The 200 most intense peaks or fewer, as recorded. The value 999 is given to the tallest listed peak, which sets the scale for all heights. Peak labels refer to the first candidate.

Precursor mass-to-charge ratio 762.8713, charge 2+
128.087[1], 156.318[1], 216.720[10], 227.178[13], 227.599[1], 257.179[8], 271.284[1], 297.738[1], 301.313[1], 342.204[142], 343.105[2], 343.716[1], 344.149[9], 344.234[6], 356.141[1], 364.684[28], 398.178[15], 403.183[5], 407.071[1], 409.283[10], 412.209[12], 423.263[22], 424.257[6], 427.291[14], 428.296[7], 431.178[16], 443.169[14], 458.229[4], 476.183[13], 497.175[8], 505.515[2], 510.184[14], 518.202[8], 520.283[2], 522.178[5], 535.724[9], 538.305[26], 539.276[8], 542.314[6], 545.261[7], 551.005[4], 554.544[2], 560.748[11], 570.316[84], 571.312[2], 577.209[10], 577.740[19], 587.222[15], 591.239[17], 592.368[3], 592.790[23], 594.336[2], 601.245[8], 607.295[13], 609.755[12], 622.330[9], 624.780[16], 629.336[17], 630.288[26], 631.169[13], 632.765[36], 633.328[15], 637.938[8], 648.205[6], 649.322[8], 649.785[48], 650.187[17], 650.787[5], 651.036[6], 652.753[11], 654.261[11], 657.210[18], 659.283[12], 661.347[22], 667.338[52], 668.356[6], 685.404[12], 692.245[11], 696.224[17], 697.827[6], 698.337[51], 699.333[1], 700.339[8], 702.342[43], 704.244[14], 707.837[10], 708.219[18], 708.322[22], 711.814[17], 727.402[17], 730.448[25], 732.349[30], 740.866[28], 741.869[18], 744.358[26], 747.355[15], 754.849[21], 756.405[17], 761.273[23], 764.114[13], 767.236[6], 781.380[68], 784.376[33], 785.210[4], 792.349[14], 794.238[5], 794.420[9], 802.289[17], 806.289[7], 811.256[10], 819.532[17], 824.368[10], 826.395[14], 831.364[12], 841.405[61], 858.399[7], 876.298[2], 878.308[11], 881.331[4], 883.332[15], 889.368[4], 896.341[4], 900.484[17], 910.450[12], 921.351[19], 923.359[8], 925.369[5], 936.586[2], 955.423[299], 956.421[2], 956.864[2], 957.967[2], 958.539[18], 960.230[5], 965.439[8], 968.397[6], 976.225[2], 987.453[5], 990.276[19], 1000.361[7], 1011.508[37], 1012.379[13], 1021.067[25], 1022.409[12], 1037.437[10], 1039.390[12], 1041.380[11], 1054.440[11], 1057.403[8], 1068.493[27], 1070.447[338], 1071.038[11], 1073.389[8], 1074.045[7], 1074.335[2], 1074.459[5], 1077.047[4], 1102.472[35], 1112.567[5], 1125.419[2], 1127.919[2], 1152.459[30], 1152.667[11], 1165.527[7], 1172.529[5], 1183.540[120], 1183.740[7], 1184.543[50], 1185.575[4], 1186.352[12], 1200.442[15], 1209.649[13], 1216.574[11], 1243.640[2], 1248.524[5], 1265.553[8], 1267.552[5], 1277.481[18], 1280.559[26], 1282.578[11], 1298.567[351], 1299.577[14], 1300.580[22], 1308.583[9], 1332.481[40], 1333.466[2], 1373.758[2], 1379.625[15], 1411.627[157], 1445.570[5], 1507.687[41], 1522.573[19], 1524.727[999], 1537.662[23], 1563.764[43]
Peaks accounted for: b2 (227.178); b3 (342.204); DLD internal (344.149); y3 (423.263); y4-H2O (520.283); y8^2 (535.724); b5 (570.316); y5-H2O (649.322); y10^2 (649.785); y5 (667.338); y11-NH3^2 (697.827); b6 (744.358); y6 (781.380); b7 (858.399); y7 (955.423); y7+i (956.421); b8 (987.453); y8 (1070.447); b9 (1102.472); y9-H2O (1165.527); y9 (1183.540); y9+i (1184.543); b10-NH3 (1248.524); b10 (1265.553); y10-H2O (1280.559); y10 (1298.567); y10+i (1299.577); y10+2i (1300.580); y11 (1411.627); precursor (1524.727)
Possible sequences:
1) LLDLDC[Propionamide]NEDYIK: 0.90
PTMs: propionamide on C6; Precursor mass error: +6.7 ppm; Intensity explained: 59%; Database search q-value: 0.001; Measured neutral mass: 1523.728 Da; Residues the ladder does not order: I11-K12

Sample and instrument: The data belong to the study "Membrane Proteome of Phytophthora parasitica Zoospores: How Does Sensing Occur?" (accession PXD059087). Sample from Phytophthora nicotianae. Sample conditions: material: zoospore cell body membrane fraction; time: zoospore stage; medium: V8 liquid medium, then 2% water agar for 7 days, zoospores released in water; extract: membrane-enriched (Mem-PER), SDS-PAGE gel band in-gel tryptic digest. Digestion of the proteins employed trypsin. The instrument in this experiment was timsTOF Pro.